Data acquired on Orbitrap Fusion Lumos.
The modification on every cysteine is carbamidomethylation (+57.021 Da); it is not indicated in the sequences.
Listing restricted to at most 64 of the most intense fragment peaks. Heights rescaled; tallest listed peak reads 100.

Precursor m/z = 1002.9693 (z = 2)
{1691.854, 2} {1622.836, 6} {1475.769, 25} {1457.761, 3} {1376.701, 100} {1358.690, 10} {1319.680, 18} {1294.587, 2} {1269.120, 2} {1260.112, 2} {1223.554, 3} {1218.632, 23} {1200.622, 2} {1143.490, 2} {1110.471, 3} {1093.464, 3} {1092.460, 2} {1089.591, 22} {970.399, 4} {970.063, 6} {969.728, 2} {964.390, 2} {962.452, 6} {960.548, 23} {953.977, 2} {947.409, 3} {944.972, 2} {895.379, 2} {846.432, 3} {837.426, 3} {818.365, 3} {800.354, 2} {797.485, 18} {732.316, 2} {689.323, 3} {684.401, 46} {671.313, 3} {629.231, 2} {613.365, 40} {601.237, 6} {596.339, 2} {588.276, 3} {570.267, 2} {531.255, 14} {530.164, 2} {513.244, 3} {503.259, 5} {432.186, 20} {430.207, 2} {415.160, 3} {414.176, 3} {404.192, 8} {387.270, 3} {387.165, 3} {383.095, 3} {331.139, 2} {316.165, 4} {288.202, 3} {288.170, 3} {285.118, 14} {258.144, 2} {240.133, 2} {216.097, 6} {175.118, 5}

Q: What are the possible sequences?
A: TNS[+79.9663]FVGTEEYIAPEVIR
Estimated probability: 98%

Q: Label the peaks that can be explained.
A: {"y1": 175.12, "b2": 216.10, "internal VGT-18": 240.13, "internal VGT": 258.14, "b3-98": 285.12, "y2": 288.20, "b3": 383.10, "y3": 387.27, "b4-98": 432.19, "b4": 530.16, "b5-98": 531.26, "b6-98": 588.28, "y5-17": 596.34, "a5": 601.24, "y5": 613.37, "b5": 629.23, "y6": 684.40, "b7-98": 689.32, "y7": 797.49, "b8-98": 818.37, "y15-98^2": 846.43, "b9-98": 947.41, "prec-98^2": 953.98, "y8": 960.55, "y9": 1089.59, "b10-98": 1110.47, "y10-18": 1200.62, "y10": 1218.63, "b11-98": 1223.55, "b12-98": 1294.59, "y11": 1319.68, "y12-18": 1358.69, "y12": 1376.70, "y13-18": 1457.76, "y13": 1475.77, "y14": 1622.84, "y15-98": 1691.85}